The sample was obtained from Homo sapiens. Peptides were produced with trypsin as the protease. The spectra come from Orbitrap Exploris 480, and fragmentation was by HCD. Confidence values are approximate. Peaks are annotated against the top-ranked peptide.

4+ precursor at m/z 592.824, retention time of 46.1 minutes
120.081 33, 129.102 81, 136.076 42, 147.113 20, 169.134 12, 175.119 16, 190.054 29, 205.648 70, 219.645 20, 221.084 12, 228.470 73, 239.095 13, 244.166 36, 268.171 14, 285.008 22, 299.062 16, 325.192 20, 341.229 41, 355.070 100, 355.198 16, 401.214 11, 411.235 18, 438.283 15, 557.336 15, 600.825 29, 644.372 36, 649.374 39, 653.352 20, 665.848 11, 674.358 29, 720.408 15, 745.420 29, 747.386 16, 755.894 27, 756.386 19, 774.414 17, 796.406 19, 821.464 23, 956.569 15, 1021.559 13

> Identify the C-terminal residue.
Lysine, i.e. K.

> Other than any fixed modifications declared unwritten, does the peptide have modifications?
No, none.

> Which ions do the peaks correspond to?
| m/z | ion |
|---|---|
| 147.113 | y1 +K |
| 244.166 | y2 +P |
| 557.336 | y5 +GKQ |
| 644.372 | y6 +S |
| 745.420 | y7 +T |
| 1021.559 | y9 +YL |
| 653.352 | y11^2 +HF |
| 774.414 | y13^2 +LE |
| 341.229 | b3 +LRA |
| 438.283 | b4 +P |
| 219.645 | b4^2 |
| 268.171 | b5^2 +P |
| 649.374 | b6 +N |
| 325.192 | b6^2 |
| 720.408 | b7 +A |
| 821.464 | b8 +T |
| 411.235 | b8^2 |
| 600.825 | b11^2 +LEH |
| 674.358 | b12^2 +F |
| 755.894 | b13^2 +Y |
| 129.102 | y1-H2O |
| 355.198 | y3-NH3 |
| 665.848 | b12-NH3^2 |
| 747.386 | b13-NH3^2 |
| 401.214 | int SGKQ |
| 120.081 | immonium F |
| 136.076 | immonium Y |

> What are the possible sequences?
LRAPPNATLEHFYLTSGKQPK, 0.99

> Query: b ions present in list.
b3, b4, b5, b6, b7, b8, b11, b12 and b13.

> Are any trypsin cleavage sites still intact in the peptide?
2 (after R2 and K18).

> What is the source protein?
Ceramide synthase 2 (CERS2, Q96G23), residues 76 to 96.